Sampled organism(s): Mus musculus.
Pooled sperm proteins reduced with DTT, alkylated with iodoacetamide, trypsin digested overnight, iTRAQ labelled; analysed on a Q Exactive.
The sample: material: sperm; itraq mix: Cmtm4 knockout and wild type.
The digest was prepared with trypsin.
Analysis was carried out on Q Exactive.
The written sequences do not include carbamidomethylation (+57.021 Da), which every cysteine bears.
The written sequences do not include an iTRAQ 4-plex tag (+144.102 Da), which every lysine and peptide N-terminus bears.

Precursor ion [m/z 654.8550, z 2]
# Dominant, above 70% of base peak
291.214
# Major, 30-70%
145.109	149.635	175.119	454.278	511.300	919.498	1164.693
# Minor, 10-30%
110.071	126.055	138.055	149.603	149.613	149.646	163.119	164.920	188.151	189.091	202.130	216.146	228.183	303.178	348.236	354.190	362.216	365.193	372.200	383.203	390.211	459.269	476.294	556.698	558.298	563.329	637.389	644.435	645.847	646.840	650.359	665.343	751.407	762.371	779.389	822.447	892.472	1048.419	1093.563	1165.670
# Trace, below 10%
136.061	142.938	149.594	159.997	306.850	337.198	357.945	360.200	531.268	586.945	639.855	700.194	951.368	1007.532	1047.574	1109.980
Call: ASSPATSSQGK
Estimated confidence: 99%
Modified residues: only the fixed ones; Precursor error: +2.3 ppm; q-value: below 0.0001; Protein match: Ribosome-binding protein 1 (Rrbp1, Q99PL5); Location: 189-199; Protein's organism: Mus musculus
Ions assigned:
291.21	y1 +K
348.24	y2 +G
476.29	y3 +Q
563.33	y4 +S
650.36	y5 +S
751.41	y6 +T
822.45	y7 +A
919.50	y8 +P
1093.56	y10 +SS
216.15	b1 +A
303.18	b2 +S
390.21	b3 +S
558.30	b5 +PA
459.27	y3-NH3
372.20	b3-H2O
188.15	a1
362.22	a3
645.85	precursor-H2O(2+)
145.11	intact tag